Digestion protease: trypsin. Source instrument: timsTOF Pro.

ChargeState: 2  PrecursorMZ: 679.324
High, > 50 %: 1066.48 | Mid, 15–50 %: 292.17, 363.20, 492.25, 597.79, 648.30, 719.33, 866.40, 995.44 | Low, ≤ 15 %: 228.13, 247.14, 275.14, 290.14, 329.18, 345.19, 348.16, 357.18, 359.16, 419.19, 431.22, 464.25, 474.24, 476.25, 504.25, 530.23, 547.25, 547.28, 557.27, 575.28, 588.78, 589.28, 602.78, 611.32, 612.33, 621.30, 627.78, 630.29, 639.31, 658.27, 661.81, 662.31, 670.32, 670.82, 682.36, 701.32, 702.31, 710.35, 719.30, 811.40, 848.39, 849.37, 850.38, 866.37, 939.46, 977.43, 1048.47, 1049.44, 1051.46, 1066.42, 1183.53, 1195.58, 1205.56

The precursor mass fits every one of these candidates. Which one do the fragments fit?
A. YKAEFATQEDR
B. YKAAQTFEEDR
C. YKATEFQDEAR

The answer is A.

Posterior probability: 0.99
Peak annotations: 275.14 is b2-NH3+, 290.14 is y2+, 292.17 is b2+, 329.18 is internal KAE, 345.19 is b3-H2O+, 348.16 is internal AEF, 359.16 is internal TQE, 363.20 is b3+, 419.19 is y3+, 464.25 is a4+, 474.24 is b4-H2O+, 476.25 is internal KAEF, 492.25 is b4+, 547.25 is y4+, 588.78 is y10-H2O++, 589.28 is y10-NH3++, 597.79 is y10++, 611.32 is a5+, 621.30 is b5-H2O+, 630.29 is y5-H2O+, 639.31 is b5+, 648.30 is y5+, 670.32 is precursor-H2O++, 670.82 is precursor-NH3++, 682.36 is a6+, 701.32 is y6-H2O+, 702.31 is y6-NH3+, 710.35 is b6+, 719.33 is y6+, 811.40 is b7+, 848.39 is y7-H2O+, 849.37 is y7-NH3+, 850.38 is y7-NH3+ M+1, 866.40 is y7+, 939.46 is b8+, 977.43 is y8-H2O+, 995.44 is y8+, 1048.47 is y9-H2O+, 1049.44 is y9-NH3+, 1066.48 is y9+, 1183.53 is b10+